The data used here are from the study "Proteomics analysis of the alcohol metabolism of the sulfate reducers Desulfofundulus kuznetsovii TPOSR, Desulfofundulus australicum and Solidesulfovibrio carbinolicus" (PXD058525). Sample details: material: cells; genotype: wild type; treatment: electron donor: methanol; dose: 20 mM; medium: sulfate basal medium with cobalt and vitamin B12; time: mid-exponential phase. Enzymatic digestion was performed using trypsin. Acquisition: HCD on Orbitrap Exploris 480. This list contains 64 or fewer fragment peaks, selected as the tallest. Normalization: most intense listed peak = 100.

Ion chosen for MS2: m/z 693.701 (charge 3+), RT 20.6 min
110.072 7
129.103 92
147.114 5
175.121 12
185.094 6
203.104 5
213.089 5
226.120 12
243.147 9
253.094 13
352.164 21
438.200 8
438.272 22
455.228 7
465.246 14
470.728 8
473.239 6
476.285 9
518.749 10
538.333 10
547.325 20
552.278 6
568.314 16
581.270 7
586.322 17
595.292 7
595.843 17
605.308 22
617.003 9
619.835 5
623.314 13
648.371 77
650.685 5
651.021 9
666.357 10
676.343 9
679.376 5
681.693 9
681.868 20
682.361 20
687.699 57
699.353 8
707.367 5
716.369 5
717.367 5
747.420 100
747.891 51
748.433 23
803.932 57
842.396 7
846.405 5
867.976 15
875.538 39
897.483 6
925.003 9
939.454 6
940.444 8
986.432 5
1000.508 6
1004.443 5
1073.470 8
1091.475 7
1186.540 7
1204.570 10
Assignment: ETNKIMGDDSIKVTATTVR
Estimated probability: 99%
Chemical formula: C86H151N25O32S
Intensity explained: 50%
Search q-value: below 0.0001
From protein: Aspartate-semialdehyde dehydrogenase (asd, A0A4P6HNH1)
Measured neutral mass: 2078.081 Da
Stretches of unproven order: G7-D8, K12-V13, T16-V18
Identified fragments:
175.121 y1
203.104 a2
213.089 b2-H2O
243.147 internal NK
438.272 y8++
455.228 b4-H2O
473.239 b4
476.285 y4
538.333 y10++
547.325 y5
568.314 b5-H2O
586.322 b5
595.843 y11++
617.003 y17+++
648.371 y6
650.685 y18+++
651.021 y18+++ isotope
681.868 y13++
687.699 prec-H2O+++
699.353 b6-H2O
707.367 b13-H2O++
716.369 b13++
717.367 b6
803.932 y15++
867.976 y16++
875.538 y8
925.003 y17++
986.432 b9-H2O
1004.443 b9
1073.470 b10-H2O
1091.475 b10
1186.540 b11-H2O
1204.570 b11